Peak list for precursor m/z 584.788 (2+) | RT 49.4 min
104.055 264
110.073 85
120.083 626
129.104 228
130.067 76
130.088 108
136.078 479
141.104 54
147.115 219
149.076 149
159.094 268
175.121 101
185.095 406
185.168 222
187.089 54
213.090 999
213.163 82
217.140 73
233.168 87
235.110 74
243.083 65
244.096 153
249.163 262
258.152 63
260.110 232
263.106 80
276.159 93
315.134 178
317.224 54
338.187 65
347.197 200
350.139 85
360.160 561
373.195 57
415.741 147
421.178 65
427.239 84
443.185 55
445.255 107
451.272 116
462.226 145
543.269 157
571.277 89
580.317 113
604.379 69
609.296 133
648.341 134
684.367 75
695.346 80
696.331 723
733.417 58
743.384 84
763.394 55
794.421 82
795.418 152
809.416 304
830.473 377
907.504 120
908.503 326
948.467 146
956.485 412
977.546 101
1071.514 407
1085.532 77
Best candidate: PDFISFDAEK - very strong, 99%
Elemental formula: C54H77N11O18 | Matched intensity: 50% | Bonds covered: 9 of 9 | Neutral mass: 1167.561 Da
Fragment ions:
  213.09 b2
  696.33 y6
  120.08 Imm-F
  360.16 b3
  956.49 y8
  1071.51 y9
  185.10 a2
  809.42 y7
  129.10 y1-18
  147.12 y1
  347.20 y3
  462.23 y4
  609.30 y5
  130.09 y1-17
  276.16 y2
  350.14 int. SFD
  263.11 int. DF
  235.11 int. SF
  421.18 int. SFDA

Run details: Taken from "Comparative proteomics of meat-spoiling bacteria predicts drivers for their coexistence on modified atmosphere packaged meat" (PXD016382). The sample: material: bacterial cells; medium: meat simulation medium; time: exponential growth phase. Digestion: trypsin. Data were collected with HCD fragmentation on Q Exactive HF-X.